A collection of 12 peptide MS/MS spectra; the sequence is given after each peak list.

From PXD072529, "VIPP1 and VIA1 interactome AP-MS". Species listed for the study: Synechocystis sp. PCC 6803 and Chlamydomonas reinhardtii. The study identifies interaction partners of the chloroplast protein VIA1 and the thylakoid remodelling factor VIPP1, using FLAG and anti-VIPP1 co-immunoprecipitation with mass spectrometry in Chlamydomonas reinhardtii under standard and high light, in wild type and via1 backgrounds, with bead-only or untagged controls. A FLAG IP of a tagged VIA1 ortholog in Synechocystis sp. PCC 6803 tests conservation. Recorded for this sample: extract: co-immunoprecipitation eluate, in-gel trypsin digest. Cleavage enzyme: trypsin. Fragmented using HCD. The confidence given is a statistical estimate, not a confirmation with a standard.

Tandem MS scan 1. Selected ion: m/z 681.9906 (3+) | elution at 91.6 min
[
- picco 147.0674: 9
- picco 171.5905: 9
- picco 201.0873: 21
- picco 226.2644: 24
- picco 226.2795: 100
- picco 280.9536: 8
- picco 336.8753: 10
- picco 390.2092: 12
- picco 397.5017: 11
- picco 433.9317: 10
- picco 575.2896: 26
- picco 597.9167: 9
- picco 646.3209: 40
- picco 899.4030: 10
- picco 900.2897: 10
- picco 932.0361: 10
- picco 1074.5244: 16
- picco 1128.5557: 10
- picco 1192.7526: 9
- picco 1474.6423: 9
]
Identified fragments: y_4 at 390.21 | y_6 +NA at 575.29 | y_7 +A at 646.32 | y_11 at 1074.52 | b_2 +AE at 201.09 | b_9 at 899.40
Candidate: AELEAEGQAAEDALANAASGR 90%
PTMs: none | Share of listed intensity explained: 35% | Cleavages seen: 6 of 20 | Observed mass: 2042.950 Da

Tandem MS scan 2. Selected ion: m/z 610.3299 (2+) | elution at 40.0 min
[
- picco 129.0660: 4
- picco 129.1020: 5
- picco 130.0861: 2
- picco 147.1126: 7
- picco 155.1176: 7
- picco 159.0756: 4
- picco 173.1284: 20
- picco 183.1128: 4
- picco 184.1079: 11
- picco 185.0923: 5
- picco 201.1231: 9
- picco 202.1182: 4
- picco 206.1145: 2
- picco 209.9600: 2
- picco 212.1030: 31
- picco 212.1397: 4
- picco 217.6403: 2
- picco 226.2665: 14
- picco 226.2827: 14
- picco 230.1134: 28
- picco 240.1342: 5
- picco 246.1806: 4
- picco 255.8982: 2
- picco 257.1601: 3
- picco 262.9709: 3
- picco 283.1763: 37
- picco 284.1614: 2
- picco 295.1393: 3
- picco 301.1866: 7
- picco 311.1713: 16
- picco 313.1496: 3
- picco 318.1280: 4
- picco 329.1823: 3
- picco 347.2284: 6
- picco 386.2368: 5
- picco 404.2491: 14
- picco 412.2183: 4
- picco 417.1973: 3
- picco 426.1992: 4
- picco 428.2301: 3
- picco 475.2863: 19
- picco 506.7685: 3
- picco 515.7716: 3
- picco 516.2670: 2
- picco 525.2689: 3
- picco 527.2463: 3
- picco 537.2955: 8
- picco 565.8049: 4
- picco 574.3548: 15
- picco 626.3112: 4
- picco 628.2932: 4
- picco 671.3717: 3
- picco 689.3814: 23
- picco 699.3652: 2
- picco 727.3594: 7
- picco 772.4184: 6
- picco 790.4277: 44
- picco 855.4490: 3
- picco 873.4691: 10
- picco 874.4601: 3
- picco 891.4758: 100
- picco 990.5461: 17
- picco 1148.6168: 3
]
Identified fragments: y_1 +K at 147.11 | y_2 +V at 246.18 | y_3 +T at 347.23 | y_4 +G at 404.25 | y_5 +A at 475.29 | y_6 +V at 574.35 | y_7 +D at 689.38 | y_8 +T at 790.43 | y_9 +T at 891.48 | y_10 +V at 990.55 | y_12 +GT at 1148.62 | b_2 +AG at 129.07 | b_3 +T at 230.11 | b_4 +V at 329.18 | y_1-H2O at 129.10 | y_1-NH3 at 130.09 | y_4-H2O at 386.24 | y_7-H2O at 671.37 | y_8-H2O at 772.42 | y_9-H2O at 873.47 | y_11-H2O^2 at 537.30 | y_12-H2O^2 at 565.80 | b_3-H2O at 212.10 | b_4-H2O at 311.17 | b_5-H2O at 412.22 | b_7-H2O at 628.29 | b_8-H2O at 727.36 | a_3 at 202.12 | a_4 at 301.19 | int(GT) at 159.08 | int(TV-CO) at 173.13 | int(TV-H2O) at 183.11 | int(TV) at 201.12 | int(TTD) at 318.13 | int(VTTD) at 417.20
Candidate: AGTVTTDVAGTVK 99%
PTMs: none | Share of listed intensity explained: 74% | Cleavages seen: 12 of 12 | Observed mass: 1218.645 Da

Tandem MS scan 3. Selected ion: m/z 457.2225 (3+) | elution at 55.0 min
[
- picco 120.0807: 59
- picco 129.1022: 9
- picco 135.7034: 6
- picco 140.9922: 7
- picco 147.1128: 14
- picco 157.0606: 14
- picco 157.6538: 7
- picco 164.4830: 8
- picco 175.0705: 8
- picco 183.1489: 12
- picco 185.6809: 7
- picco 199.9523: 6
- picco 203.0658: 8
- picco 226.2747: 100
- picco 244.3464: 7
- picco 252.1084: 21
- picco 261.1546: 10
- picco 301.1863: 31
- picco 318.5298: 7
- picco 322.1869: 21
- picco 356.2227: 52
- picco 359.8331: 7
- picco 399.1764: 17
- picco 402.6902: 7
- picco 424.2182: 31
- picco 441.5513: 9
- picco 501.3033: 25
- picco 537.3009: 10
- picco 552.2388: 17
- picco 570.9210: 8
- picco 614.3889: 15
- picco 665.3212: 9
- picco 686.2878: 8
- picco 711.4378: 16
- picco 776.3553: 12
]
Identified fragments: y_1 +K at 147.11 | y_2 +N at 261.15 | y_3 +Y at 424.22 | y_4 +I at 537.30 | b_2 +NH at 252.11 | b_3 +F at 399.18 | b_6 +ASE at 686.29 | y_1-H2O at 129.10 | Imm-F at 120.08
Candidate: NHFASEFIYNK 99%
PTMs: none | Share of listed intensity explained: 29% | Cleavages seen: 7 of 10 | Observed mass: 1368.646 Da

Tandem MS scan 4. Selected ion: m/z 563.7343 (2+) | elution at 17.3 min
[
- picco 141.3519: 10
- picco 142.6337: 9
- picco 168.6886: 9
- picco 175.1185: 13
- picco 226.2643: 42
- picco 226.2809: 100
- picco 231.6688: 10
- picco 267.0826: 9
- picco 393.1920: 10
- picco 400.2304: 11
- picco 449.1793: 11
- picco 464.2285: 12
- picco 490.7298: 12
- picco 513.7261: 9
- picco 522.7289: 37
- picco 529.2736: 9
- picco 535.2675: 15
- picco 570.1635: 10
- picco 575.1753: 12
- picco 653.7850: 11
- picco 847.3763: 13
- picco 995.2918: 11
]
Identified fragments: y_1 +R at 175.12 | y_3 +M[Oxidation]A at 393.19 | y_4 +A at 464.23 | y_5 +A at 535.27 | y_4-CH4SO at 400.23 | y_8-CH4SO at 847.38 | b_5-NH3 at 575.18
Candidate: QSDNM[Oxidation]AAM[Oxidation]AR 90%
PTMs: oxidation on M5 and oxidation on M8 | Share of listed intensity explained: 22% | Cleavages seen: 4 of 9 | Observed mass: 1125.454 Da

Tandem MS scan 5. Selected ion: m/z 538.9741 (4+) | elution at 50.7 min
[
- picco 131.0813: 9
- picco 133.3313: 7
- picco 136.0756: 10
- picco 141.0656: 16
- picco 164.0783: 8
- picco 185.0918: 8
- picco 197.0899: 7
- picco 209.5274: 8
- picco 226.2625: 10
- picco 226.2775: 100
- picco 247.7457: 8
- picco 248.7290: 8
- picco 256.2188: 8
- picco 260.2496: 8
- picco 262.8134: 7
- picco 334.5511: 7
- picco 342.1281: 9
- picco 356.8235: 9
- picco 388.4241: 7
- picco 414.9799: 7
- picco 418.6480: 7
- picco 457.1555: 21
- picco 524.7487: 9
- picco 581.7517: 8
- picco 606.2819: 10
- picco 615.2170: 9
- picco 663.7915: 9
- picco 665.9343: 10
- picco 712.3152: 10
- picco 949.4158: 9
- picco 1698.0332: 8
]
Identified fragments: y_7 at 949.42 | y_8^2 +V at 524.75 | y_9^2 +Y at 606.28 | y_10^2 +D at 663.79 | y_11^2 +P at 712.32 | b_6 at 615.22 | b_2-H2O at 141.07 | a_2 at 131.08 | int(DPE) at 342.13 | int(DPED) at 457.16 | Imm-Y at 136.08
Candidate: GTDPEDDPDYVDDKFC[Carbamidomethyl]HK 90%
PTMs: carbamidomethylation on C16 | Share of listed intensity explained: 33% | Cleavages seen: 6 of 17 | Observed mass: 2151.867 Da

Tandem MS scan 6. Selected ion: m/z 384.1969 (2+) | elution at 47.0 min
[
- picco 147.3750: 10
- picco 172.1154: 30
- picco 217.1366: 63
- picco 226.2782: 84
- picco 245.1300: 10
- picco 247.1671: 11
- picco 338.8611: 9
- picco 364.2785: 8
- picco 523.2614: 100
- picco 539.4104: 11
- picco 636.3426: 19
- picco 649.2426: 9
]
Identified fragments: y_5 at 523.26 | y_6 +L at 636.34 | b_2 +ML at 245.13 | a_2 at 217.14
Candidate: MLYGGAR 90%
PTMs: none | Share of listed intensity explained: 53% | Cleavages seen: 2 of 6 | Observed mass: 766.379 Da

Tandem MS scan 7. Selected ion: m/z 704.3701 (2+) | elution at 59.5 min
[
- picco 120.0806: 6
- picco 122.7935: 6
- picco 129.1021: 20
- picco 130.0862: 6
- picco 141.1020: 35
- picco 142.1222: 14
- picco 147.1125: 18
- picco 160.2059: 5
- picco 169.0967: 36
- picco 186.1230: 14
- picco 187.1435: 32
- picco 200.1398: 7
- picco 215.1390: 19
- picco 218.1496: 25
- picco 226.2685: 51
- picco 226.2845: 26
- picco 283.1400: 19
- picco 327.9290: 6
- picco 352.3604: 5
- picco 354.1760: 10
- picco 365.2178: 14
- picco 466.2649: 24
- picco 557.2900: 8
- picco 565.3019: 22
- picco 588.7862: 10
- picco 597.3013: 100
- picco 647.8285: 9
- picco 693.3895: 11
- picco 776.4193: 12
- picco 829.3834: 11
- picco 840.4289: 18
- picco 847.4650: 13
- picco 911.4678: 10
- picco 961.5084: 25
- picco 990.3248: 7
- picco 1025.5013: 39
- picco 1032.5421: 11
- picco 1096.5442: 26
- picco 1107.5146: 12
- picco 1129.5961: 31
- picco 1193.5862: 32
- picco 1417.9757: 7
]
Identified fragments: y_1 +K at 147.11 | y_2 +A at 218.15 | y_3 +F at 365.22 | y_4 +T at 466.26 | y_6 +NI at 693.39 | y_7 +M[Oxidation] at 840.43 | y_8 +A at 911.47 | y_9 +N at 1025.50 | y_10 +A at 1096.54 | y_11 +P at 1193.59 | y_11^2 at 597.30 | y_12^2 +T at 647.83 | b_2 +IT at 215.14 | b_8 at 829.38 | y_1-H2O at 129.10 | y_1-NH3 at 130.09 | y_2-H2O at 200.14 | y_8-CH4SO at 847.47 | y_9-CH4SO at 961.51 | y_10-CH4SO at 1032.54 | y_11-CH4SO at 1129.60 | y_11-CH4SO^2 at 565.30 | y_11-NH3^2 at 588.79 | a_2 at 187.14 | int(PA-CO) at 141.10 | int(PA) at 169.10 | int(PAN) at 283.14 | int(PANA) at 354.18 | Imm-F at 120.08
Candidate: ITPANAM[Oxidation]NITFAK 99%
PTMs: oxidation on M7 | Share of listed intensity explained: 79% | Cleavages seen: 12 of 12 | Observed mass: 1406.726 Da

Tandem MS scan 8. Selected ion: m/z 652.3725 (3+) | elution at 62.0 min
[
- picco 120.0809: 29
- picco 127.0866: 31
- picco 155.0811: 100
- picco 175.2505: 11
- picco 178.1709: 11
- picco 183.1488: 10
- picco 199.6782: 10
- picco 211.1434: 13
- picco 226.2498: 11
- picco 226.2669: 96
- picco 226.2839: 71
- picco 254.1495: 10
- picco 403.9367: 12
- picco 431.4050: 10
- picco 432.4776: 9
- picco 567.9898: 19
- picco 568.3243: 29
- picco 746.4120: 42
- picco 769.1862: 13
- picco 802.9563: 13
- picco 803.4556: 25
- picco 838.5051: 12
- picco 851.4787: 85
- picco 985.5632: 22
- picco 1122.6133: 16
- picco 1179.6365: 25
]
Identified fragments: y_9 at 985.56 | y_10 +H at 1122.61 | y_11 +G at 1179.64 | y_14^2 +AQL at 746.41 | y_15^2 +L at 802.96 | y_16^2 +P at 851.48 | y_16^3 at 567.99 | b_2 +GP at 155.08 | b_3 +V at 254.15 | a_2 at 127.09 | int(PL-CO) at 183.15 | int(PL) at 211.14 | y_16^3+i at 568.32 | y_15^2+i at 803.46
Candidate: GPVPLAQLGHAVQRPVGMK 90%
PTMs: none | Share of listed intensity explained: 60% | Cleavages seen: 7 of 18 | Observed mass: 1954.096 Da

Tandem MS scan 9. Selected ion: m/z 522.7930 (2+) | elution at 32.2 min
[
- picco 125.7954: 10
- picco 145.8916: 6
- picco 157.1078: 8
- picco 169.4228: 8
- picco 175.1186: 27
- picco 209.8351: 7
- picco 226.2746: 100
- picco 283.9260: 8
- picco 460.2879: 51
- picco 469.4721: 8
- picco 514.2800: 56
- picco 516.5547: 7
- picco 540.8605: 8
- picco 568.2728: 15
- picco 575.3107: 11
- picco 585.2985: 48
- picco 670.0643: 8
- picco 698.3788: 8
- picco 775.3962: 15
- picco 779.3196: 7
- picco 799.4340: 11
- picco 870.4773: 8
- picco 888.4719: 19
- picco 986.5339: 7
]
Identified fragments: y_1 +R at 175.12 | y_4 +LTA at 460.29 | y_5 +D at 575.31 | y_7 +AE at 775.40 | y_8 +L at 888.47 | b_5 at 585.30 | b_6 +L at 698.38 | b_7 +T at 799.43 | b_8 +A at 870.48 | y_1-H2O at 157.11 | b_5-NH3 at 568.27 | precursor-NH3^2 at 514.28
Candidate: RLAEDLTAR 99%
PTMs: none | Share of listed intensity explained: 60% | Cleavages seen: 7 of 8 | Observed mass: 1043.571 Da

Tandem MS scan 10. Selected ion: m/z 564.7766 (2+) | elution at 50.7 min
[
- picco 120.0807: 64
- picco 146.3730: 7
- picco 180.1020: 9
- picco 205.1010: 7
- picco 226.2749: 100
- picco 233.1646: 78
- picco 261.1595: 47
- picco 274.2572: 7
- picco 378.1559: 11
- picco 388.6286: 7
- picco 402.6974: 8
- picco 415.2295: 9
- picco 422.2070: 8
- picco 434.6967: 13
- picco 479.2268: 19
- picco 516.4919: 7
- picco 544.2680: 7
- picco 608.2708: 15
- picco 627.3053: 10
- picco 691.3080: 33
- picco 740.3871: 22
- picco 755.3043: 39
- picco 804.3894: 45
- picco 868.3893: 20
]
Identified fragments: y_3 +M[Oxidation]QK at 422.21 | y_4 +G at 479.23 | y_5 +E at 608.27 | y_6 +M[Oxidation] at 755.30 | y_6^2 at 378.16 | y_7 +L at 868.39 | y_7^2 at 434.70 | b_2 +LF at 261.16 | y_4-CH4SO at 415.23 | y_5-CH4SO at 544.27 | y_6-CH4SO at 691.31 | y_7-CH4SO at 804.39 | y_7-CH4SO^2 at 402.70 | a_2 at 233.16 | Imm-F at 120.08
Candidate: LFLM[Oxidation]EGM[Oxidation]QK 99%
PTMs: oxidation on M4 and oxidation on M7 | Share of listed intensity explained: 70% | Cleavages seen: 5 of 8 | Observed mass: 1127.539 Da

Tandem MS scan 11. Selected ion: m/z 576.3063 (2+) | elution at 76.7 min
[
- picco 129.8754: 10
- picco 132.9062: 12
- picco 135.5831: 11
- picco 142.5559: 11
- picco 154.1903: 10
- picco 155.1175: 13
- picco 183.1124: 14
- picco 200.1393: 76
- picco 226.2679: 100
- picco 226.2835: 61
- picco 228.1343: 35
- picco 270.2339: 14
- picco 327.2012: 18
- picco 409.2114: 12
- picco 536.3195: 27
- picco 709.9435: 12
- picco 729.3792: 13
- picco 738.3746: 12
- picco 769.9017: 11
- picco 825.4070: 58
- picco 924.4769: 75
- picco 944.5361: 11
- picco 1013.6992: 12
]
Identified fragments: y_4 at 536.32 | y_6 +SD at 738.37 | y_7 +S at 825.41 | y_8 +V at 924.48 | b_2 +NL at 228.13 | b_3 +V at 327.20 | b_7 at 729.38 | a_2 at 200.14
Candidate: NLVSSDLFTR 99%
PTMs: none | Share of listed intensity explained: 50% | Cleavages seen: 5 of 9 | Observed mass: 1150.598 Da

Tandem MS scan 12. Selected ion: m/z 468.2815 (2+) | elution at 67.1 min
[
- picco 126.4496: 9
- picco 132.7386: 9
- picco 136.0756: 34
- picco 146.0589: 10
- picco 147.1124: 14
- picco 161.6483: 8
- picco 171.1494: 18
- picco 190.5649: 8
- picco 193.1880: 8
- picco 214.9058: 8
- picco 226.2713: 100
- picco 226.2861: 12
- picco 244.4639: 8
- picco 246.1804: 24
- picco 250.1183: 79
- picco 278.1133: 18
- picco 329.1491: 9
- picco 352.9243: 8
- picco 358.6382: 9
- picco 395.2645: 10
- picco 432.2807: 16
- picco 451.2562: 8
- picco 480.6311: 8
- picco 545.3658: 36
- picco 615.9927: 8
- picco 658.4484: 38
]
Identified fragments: y_1 +K at 147.11 | y_2 +V at 246.18 | y_4 +SV at 432.28 | y_5 +L at 545.37 | y_6 +I at 658.45 | b_2 +NY at 278.11 | a_2 at 250.12 | Imm-Y at 136.08
Candidate: NYILSVVK 99%
PTMs: none | Share of listed intensity explained: 50% | Cleavages seen: 5 of 7 | Observed mass: 934.548 Da